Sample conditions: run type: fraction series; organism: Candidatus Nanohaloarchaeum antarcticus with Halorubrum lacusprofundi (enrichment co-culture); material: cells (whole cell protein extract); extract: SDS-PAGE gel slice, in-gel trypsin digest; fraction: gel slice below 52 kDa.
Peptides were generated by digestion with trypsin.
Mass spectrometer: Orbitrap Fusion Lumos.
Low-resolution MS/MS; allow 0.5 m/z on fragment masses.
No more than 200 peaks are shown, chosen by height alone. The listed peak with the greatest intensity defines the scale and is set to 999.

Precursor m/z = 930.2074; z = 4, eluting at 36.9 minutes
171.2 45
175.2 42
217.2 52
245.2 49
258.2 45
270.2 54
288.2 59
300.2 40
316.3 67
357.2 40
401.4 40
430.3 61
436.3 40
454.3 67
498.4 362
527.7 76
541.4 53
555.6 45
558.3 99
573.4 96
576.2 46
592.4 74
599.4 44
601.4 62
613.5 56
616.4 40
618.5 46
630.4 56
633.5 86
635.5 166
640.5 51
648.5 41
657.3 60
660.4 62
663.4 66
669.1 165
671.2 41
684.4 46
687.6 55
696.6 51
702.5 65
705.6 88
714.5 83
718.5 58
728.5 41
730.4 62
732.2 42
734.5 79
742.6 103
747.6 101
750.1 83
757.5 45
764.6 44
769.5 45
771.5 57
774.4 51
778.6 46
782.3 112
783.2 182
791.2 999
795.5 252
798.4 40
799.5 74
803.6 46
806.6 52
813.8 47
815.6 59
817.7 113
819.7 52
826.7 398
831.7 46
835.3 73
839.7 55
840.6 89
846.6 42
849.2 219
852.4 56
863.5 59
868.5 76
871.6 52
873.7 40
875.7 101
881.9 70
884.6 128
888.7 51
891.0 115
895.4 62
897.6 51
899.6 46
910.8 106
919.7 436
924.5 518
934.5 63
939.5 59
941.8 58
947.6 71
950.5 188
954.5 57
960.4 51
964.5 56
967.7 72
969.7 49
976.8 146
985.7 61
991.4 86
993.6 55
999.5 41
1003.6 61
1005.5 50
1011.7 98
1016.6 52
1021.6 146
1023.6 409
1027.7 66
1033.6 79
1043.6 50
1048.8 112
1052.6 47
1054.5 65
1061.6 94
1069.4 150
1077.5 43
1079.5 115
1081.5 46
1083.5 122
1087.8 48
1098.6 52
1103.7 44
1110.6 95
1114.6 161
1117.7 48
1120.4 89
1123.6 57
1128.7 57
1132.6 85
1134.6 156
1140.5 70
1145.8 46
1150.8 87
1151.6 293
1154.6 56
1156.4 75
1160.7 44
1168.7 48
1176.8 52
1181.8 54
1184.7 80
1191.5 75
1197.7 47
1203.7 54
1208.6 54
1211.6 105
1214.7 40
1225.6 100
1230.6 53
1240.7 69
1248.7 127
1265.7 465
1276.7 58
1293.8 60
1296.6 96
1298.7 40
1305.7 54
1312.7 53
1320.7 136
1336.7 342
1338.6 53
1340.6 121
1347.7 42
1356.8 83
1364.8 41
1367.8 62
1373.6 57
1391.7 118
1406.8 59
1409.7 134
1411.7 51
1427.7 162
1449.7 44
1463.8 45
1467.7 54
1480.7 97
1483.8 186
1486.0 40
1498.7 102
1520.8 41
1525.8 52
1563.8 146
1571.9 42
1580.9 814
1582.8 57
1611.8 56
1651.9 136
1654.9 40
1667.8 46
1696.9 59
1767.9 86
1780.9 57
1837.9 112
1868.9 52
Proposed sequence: IGVSNFEPEHLDAATDALGEAPFANQVEC[Carbamidomethyl]HPLLR
Est. probability: 99%
Alternative assignments: nothing close
Chemical formula: C163H249N45O53S
Calculated mass: 3716.7893 Da
Explained intensity: 48%
Backbone bonds with an ion: 26 of 33
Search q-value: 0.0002
Precursor neutral mass: 3716.800 Da
Stretches of unproven order: I1-G2, V3-S4, F6-E7, P8-H10, L11-D12, T15-D16
Assignments: 791.2 [y_13²⁺ or b_15²⁺], 1580.9 [y_13], 924.5 [y_7], 1265.7 [y_10], 919.7 [y_16²⁺], 1023.6 [y_8], 826.7 [y_14²⁺], 498.4 [y_4], 1336.7 [y_11], 1151.6 [y_9], 795.5 [y_6], 849.2 [b_16²⁺], 1483.8 [y_12], 635.5 [y_5], 669.1 [y_11²⁺ or y_18-H2O³⁺], 1134.6 [y_9-NH3], 1069.4 [y_19²⁺ or b_21²⁺], 1563.8 [b_15-H2O or y_13-NH3], 1651.9 [y_14], 1320.7 [b_12-H2O], 1409.7 [b_13], 884.6 [b_17²⁺], 1083.5 [y_29³⁺], 1391.7 [b_13-H2O], 891.0 [y_15²⁺], 1837.9 [y_16], 742.6 [y_12²⁺], 747.6 [b_7], 875.7 [b_17-H2O²⁺], 1011.7 [y_18²⁺], 1480.7 [b_14], 1110.6 [b_10], 705.6 [b_13²⁺], 1767.9 [b_17], 991.4 [y_27³⁺], 633.5 [y_10²⁺], 601.4 [b_6-NH3], 730.4 [b_7-NH3], 1696.9 [b_16], 288.2 [y_2], 1780.9 [y_15], 1338.6 [b_12], 171.2 [b_2], 1463.8 [b_14-NH3], 175.2 [y_1], 357.2 [b_4], 401.4 [y_3]